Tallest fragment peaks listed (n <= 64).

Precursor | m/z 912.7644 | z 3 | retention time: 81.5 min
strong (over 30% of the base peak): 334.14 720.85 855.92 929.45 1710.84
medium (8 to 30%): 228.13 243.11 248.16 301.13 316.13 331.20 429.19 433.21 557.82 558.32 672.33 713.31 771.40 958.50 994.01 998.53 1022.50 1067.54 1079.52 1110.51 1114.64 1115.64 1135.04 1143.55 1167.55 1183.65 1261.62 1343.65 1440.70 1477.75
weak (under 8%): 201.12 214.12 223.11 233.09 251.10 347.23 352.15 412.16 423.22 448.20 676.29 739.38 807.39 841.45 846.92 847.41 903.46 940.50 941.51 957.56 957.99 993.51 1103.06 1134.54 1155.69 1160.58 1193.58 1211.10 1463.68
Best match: YSTVQNWFPGDEEGKGGIYNFVTK
Match confidence: confident, 99%
Modified residues: none
Monoisotopic mass: 2735.2867 Da
Precursor error: -5.6 ppm
Explained intensity: 57%
Backbone bonds with an ion: 14 of 23
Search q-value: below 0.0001
From protein: Iron-regulated ABC transporter membrane component SufB (Pden_3964, A1B936)
Location: 293-316
Measured neutral mass: 2735.271 Da
Order not fixed by the main ion series: Y1-S2, G10-E13, G14-K15, G17-I18, Y19-F21, T23-K24
Fragment matches: 201.12 is internal TV | 223.11 is a2 | 228.13 is internal VQ | 233.09 is b2-H2O | 243.11 is internal QN | 248.16 is y2 | 251.10 is b2 | 301.13 is internal NW | 334.14 is b3-H2O | 347.23 is y3 | 352.15 is b3 | 429.19 is internal QNW | 433.21 is b4-H2O | 448.20 is internal NWF | 676.29 is b6-NH3 | 771.40 is y6 | 807.39 is y15 2+ | 846.92 is y16-H2O 2+ | 847.41 is y16-NH3 2+ | 855.92 is y16 2+ | 929.45 is y17 2+ | 941.51 is y8 | 998.53 is y9 | 1022.50 is y18 2+ | 1079.52 is y19 2+ | 1134.54 is y20-H2O 2+ | 1135.04 is y20-NH3 2+ | 1143.55 is y20 2+ | 1183.65 is y11 | 1710.84 is y16

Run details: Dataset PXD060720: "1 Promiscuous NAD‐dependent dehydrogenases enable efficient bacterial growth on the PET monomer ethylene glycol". Sample species: Paracoccus denitrificans SD1. Recorded for this sample: material: cells. Protease used: trypsin. Run on Orbitrap Exploris 480, fragmented with HCD.